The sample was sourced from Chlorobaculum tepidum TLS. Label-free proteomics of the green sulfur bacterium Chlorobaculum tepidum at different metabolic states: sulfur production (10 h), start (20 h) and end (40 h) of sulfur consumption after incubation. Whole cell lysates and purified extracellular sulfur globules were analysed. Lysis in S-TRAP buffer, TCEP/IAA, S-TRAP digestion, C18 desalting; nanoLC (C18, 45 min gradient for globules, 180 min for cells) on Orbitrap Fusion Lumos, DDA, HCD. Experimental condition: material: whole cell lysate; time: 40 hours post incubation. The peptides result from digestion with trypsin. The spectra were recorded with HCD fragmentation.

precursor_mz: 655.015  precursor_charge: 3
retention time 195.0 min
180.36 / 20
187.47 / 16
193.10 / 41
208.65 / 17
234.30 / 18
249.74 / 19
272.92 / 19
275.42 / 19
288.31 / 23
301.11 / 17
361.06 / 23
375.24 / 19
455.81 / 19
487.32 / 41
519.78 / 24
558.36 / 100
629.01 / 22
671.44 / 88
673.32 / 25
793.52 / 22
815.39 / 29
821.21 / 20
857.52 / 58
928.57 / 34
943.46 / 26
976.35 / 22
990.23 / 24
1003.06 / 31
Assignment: GYPVFAEEAAAWLAGLGLK
Probability correct: 0.90
Theoretical neutral mass: 1962.0251 Da
Share of listed intensity explained: 46%
Cleavages seen: 5 of 18
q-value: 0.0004
Protein's organism: Chlorobaculum tepidum
Observed mass: 1962.023 Da
Peaks accounted for: a2 = 193.10, y5 = 487.32, y6 = 558.36, y7 = 671.44, int(PVFAEE) = 673.32, y8 = 857.52, y9 = 928.57